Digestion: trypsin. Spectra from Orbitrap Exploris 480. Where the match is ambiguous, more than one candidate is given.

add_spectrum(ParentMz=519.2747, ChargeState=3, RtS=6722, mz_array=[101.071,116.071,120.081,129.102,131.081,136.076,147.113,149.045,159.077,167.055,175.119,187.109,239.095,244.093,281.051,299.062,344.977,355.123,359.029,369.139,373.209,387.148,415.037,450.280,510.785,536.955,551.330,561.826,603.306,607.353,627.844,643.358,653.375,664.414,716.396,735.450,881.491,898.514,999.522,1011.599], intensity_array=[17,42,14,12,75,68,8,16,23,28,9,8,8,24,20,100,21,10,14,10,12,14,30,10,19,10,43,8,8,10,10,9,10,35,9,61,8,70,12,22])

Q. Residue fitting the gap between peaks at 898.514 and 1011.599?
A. Gap of 113.085 observed, consistent with residue mass 113.084 for leucine or isoleucine (L/I).

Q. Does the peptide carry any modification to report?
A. Reportable modification: yes; methylation on E3.

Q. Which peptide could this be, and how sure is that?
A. SAE[Methyl]DQLYAITFRK
Estimated confidence: 85%
Runners-up: -

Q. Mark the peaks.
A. [(101.071, "imm. Q"), (120.081, "imm. F"), (129.102, "y1-H2O"), (131.081, "a2"), (136.076, "imm. Y"), (147.113, "y1"), (159.077, "b2"), (244.093, "int(DQ)"), (369.139, "int(E[Methyl]DQ-H2O)"), (387.148, "int(E[Methyl]DQ)"), (450.280, "y3"), (551.330, "y4"), (627.844, "y10(2+)"), (664.414, "y5"), (735.450, "y6"), (881.491, "y7-NH3"), (898.514, "y7"), (1011.599, "y8")]

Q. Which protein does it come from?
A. Cytochrome b-c1 complex subunit 2, mitochondrial (QCR2, P07257), residues 141 to 153.

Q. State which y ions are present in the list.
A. y1, y3, y4, y5, y6, y7, y8 and y10.

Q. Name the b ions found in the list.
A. b2.

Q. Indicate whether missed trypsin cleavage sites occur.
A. Yes, 1; the enzyme did not cut after R12.